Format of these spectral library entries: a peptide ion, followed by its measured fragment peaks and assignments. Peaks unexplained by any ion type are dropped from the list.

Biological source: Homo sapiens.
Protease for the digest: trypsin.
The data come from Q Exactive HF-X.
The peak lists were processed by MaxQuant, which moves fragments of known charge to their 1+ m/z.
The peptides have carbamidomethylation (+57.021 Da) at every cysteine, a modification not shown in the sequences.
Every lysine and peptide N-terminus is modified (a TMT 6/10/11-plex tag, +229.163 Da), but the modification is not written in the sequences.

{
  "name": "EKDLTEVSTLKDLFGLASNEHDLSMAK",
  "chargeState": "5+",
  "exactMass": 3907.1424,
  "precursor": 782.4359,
  "x": [102.055,110.071,230.170,376.275,447.313,578.354,665.385,778.471,831.497,893.497,1030.555,1174.673,1273.742,2047.191,2160.277,2307.344,2364.366,2477.453,2548.489,2749.565,2878.605,3015.662,3113.679,3130.689,3243.776,3313.793,3330.809],
  "int": [9,36,20,20,20,17,40,21,29,25,12,13,8,40,23,18,41,24,23,12,23,19,12,100,10,18,11],
  "annotation": ["imm E","imm H","whole tag","y1","y2","y3","y4","y5","b3","y6","y7","b6","b7","b12","b13","b14","b15","b16","b17","b19","b20","b21","b22-17","b22","b23","b24-17","b24"]
}
Confidence in the match: 0.99